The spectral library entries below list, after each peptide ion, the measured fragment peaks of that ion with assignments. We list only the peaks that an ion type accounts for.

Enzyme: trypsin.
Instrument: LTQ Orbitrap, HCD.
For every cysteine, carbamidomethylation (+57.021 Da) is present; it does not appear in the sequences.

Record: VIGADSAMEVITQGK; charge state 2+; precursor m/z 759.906
129.1021	43	y1-H2O+
147.1124	29	y1+
185.1649	100	a2+
213.1604	40	b2+
242.1504	18	internal IGA
270.1837	18	b3+
433.2399	31	y4+
546.3295	17	y5+
616.7828	37	y12-NH3++
874.3998	17	b9+
905.4841	28	y8+
976.5239	17	y9+
1063.5394	17	y10+
1178.5852	18	y11+
1232.5674	83	y12-NH3+
1306.6526	48	y13+
Certainty: 90%

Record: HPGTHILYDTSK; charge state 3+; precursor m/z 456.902
129.1024	100	y1-H2O+
130.0868	42	y1-NH3+
136.0758	87	immonium Y
147.1131	79	y1+
234.1456	12	y2+
235.1181	14	b2+
265.6249	12	b5++
335.1942	13	y3+
512.2408	11	b5-H2O+
530.2473	28	b5+
613.2923	22	y5+
616.3220	11	y11++
708.3614	12	y6-H2O+
726.3706	37	y6+
Certainty: 99%

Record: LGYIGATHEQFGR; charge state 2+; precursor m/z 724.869
120.0812	14	immonium F
129.0657	14	internal GA
136.0759	96	immonium Y
175.1192	17	y1+
232.1421	13	y2+
334.1769	34	b3+
387.1863	11	y6++
501.7454	26	y9++
558.2829	27	y10++
636.3079	17	y5+
639.8196	16	y11++
668.3209	13	y12++
715.8628	12	parent-H2O++
773.3653	23	y6+
874.4131	35	y7+
945.4628	22	y8+
1002.4766	100	y9+
1115.5548	18	y10+
Certainty: 99%

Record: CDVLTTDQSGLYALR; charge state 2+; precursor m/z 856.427
133.0431	14	a1+
136.0751	16	immonium Y
175.1193	17	y1+
215.1394	15	internal LT
276.0652	82	b2+
347.1395	34	a3+
359.2410	11	y3+
375.1345	98	b3+
488.2183	12	b4+
522.3047	8	y4+
692.4080	11	y6+
779.4420	16	y7+
907.4931	26	y8+
1123.5746	57	y10+
1224.6239	100	y11+
1337.7069	56	y12+
1436.7667	10	y13+
Certainty: 99%

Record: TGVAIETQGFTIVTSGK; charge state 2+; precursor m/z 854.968
129.1027	50	y1-H2O+
147.1122	36	y1+
228.1346	35	internal GVA
258.1455	100	b3+
291.1668	33	y3+
329.1830	94	b4+
392.2125	53	y4+
414.2702	40	a5+
442.2677	33	b5+
705.4129	43	y7+
909.5119	53	y9+
1037.5425	41	y10+
1138.6194	90	y11+
1267.6501	88	y12+
1380.7465	59	y13+
Certainty: 90%